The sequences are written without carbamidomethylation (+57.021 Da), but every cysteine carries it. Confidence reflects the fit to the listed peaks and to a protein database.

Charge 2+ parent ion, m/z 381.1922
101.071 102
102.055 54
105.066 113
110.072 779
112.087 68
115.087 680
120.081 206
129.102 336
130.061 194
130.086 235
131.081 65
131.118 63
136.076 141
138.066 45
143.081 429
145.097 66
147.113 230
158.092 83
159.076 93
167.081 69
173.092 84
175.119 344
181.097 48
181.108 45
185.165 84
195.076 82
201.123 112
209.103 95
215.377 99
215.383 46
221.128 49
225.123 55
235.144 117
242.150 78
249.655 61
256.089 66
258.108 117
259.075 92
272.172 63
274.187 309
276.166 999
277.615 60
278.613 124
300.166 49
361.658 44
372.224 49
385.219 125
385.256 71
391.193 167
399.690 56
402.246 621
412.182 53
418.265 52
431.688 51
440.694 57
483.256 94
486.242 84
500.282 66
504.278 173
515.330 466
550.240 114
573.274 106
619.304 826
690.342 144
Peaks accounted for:
- 112.087: immonium R-NH3
- 115.087: a2
- 143.081: b2
- 158.092: y1-NH3
- 175.119: y1
- 258.108: b3
- 276.166: y2
- 391.193: y3
- 504.278: y4
- 619.304: y5
- 690.342: y6
First choice: AADIDTR (high)
Modified residues: none
Molecular formula: C30H52N10O13
Monoisotopic mass: 760.3715 Da
Precursor mass error: -2.2 ppm
Explained intensity: 38%
Backbone bonds with an ion: 6 of 6
Organism: Homo sapiens
Order not shown by the fragments: none

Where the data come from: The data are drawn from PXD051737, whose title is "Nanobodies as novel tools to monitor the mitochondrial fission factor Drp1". The material is from Homo sapiens. The peptides result from digestion with trypsin. Mass spectrometer: Q Exactive HF. The peak lists were processed by MaxQuant, which moves fragments of known charge to their 1+ m/z.